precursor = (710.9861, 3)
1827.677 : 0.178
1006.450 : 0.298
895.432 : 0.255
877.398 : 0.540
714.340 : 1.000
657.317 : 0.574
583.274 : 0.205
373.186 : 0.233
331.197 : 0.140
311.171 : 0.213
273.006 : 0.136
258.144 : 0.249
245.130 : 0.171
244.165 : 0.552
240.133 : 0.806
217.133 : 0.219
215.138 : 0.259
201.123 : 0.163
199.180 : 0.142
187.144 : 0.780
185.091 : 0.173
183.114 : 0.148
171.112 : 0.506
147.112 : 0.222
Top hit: GLSAPFQNYM(ox)EYGPNDSPK
Confidence: 0.98
Modified residues: oxidation on M10
Calculated mass: 2129.9364 Da
Bond coverage: 9 of 18
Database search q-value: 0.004
Protein: Peptide transporter PTR2 (PTR2, P32901)
Residues: 98-116
Protein's organism: Saccharomyces cerevisiae
Measured neutral mass: 2129.936 Da
Termini: one end was not made by the enzyme
Order taken from the database: G1-L2, A4-M10, P14-D16
Interpreted peaks:
- 714.340: y7
- 240.133: b3-H2O
- 657.317: y6
- 244.165: y2
- 877.398: y8
- 171.112: b2
- 1006.450: y9
- 258.144: b3
- 373.186: int(PFQ)
- 147.112: y1
- 217.133: int(PF-CO)
- 311.171: b4-H2O
- 185.091: int(SP)
- 245.130: int(PF)
- 201.123: int(LS)
- 183.114: int(LS-H2O)
- 331.197: y3

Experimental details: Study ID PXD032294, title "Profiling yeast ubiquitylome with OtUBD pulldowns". Taxon: Saccharomyces cerevisiae. Recorded for this sample: material: whole cell lysate, affinity pulldown eluate; medium: YPD; time: mid-exponential phase. Digestion: trypsin. Tandem mass spectra were obtained on Q Exactive.